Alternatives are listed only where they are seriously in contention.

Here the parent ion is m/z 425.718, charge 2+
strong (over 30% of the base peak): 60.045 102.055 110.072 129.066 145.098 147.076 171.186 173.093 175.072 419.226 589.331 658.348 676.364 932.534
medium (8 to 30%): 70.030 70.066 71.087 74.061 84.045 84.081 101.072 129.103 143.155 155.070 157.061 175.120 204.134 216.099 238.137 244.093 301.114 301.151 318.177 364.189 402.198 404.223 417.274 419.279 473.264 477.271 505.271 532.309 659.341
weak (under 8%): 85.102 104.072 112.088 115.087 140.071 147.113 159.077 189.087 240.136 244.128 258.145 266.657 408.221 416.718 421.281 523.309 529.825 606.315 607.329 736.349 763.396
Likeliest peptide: SSSGITNGK
ID confidence: almost certain
Alternative assignments: none close
Modifications: none; Formula: C33H59N11O15; Intensity explained: 56%; Cleavages seen: 8 of 8; Protein's organism: Homo sapiens; Order not shown by the fragments: none
Ion assignments:
ion	m/z
a1	60.045
imm(T)	74.061
imm(K-NH3)	84.081
y1-H2O	129.103
a2	147.076
y1	147.113
b2-H2O	157.061
b2	175.072
y2	204.134
TN internal	216.099
b3-H2O	244.093
y5-NH3^2+	258.145
y5^2+	266.657
b4-H2O	301.114
y3-NH3	301.151
y3	318.177
y4-NH3	402.198
y4	419.226
y5	532.309
y6	589.331
y7-H2O	658.348
y7-NH3	659.341
y7	676.364
y8	763.396

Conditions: The biological source of the sample is Homo sapiens. Conditions of this sample: extract: MHC class I immunoprecipitated peptides. Enzyme field: none; sample not digested. Instrument for these spectra: orbitrap.